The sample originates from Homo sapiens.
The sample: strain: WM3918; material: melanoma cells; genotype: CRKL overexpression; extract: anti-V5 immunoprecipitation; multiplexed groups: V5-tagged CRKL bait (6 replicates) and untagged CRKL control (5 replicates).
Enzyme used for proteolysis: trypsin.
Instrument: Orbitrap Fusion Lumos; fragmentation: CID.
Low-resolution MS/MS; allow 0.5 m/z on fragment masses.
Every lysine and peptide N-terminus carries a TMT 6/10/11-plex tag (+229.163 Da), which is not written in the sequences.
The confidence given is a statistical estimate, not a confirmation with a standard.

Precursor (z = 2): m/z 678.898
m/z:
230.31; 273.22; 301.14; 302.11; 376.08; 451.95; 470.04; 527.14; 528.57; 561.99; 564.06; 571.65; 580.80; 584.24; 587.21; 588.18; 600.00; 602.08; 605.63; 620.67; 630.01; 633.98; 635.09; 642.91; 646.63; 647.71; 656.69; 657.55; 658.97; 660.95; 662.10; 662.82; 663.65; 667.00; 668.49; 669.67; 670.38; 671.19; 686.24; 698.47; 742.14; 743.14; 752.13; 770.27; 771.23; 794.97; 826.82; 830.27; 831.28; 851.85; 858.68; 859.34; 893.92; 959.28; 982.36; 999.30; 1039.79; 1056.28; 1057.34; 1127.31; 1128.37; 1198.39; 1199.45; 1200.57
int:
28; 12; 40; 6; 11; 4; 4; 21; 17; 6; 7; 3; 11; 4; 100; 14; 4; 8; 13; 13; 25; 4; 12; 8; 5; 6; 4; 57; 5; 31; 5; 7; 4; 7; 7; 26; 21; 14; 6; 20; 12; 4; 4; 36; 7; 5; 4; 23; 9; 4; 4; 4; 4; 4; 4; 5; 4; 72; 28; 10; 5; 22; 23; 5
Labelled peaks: y1 +K 376.08, y3 +PN 587.21, y4 +V 686.24, y6 +GS 830.27, y8 +PE 1056.28, y8(2+) 528.57, b1 +A 301.14, b3 +PE 527.14, b4 +G 584.24, b6 +SV 770.27, precursor-18(2+) 669.67, y3 13C 588.18, b6 13C 771.23, y6 13C 831.28, y8 13C 1057.34
ID: APEGSVPNK
Chance of being right: 0.99
Modifications: only the fixed ones; Theoretical neutral mass: 1355.7815 Da; Cleavages seen: 6 of 8; Taxon: Homo sapiens; Peptide ends: one end was not made by the enzyme